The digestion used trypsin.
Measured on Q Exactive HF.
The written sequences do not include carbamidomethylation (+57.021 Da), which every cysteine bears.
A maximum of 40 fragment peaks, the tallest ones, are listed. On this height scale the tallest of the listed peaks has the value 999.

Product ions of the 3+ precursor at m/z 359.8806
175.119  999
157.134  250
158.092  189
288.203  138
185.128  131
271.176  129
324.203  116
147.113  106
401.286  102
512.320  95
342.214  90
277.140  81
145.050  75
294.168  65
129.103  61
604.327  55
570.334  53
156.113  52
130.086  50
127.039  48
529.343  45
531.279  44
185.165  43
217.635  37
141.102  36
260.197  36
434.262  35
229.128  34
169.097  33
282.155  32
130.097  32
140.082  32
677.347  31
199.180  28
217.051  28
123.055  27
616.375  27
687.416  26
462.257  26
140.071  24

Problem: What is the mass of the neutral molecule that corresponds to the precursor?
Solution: Multiplying (m/z − 1.00728) by 3 gives a neutral mass of 1076.620 Da.

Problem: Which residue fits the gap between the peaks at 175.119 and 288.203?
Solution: The step is 113.084; leucine or isoleucine (L/I) has residue mass 113.084 and matches it.

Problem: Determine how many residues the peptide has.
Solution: Length: 9 residues.

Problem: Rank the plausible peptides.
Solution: HRPASQILR (very high, 99%)

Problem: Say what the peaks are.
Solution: 175.12 is y1; 288.20 is y2; 401.29 is y3; 529.34 is y4; 616.38 is y5; 687.42 is y6; 294.17 is b2; 462.26 is b4; 677.35 is b6; 158.09 is y1-NH3; 271.18 is y2-NH3; 512.32 is y4-NH3; 277.14 is b2-NH3; 531.28 is b5-H2O; 434.26 is a4; 141.10 is PA-CO internal; 169.10 is PA internal